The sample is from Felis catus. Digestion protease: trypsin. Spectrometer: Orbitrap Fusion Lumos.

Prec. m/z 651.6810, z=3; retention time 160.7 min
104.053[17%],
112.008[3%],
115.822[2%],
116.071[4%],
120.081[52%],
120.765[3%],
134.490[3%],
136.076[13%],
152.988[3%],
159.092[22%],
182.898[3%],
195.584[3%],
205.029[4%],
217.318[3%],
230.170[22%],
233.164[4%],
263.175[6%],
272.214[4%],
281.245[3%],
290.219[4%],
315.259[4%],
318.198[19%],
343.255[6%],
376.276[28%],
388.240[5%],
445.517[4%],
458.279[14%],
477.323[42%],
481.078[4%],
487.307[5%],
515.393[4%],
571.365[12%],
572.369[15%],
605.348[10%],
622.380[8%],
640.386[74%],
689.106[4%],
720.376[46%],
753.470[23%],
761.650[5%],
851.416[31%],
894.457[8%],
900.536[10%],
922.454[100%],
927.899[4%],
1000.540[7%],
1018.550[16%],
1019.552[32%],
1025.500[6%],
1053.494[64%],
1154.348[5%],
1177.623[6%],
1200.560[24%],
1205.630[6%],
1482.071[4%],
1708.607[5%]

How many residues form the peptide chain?
Residue count: 12.

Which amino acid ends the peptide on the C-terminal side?
Lysine, K.

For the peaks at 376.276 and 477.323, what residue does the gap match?
The separation is 101.047, consistent with threonine (T) at residue mass 101.048.

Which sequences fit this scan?
[+229.1629]-LFDDMAMFIYTK[+229.1629]
Confidence in the match: confident

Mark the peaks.
922.454 -> b6, 640.386 -> y3, 1053.494 -> b7, 120.081 -> imm. F, 720.376 -> b4, 477.323 -> y2, 851.416 -> b5, 376.276 -> y1, 1200.560 -> b8, 753.470 -> y4, 230.170 -> whole tag, 104.053 -> imm. M, 136.076 -> imm. Y, 900.536 -> y5, 605.348 -> b3, 622.380 -> y3-H2O, 894.457 -> a6, 1025.500 -> a7, 343.255 -> b1, 315.259 -> a1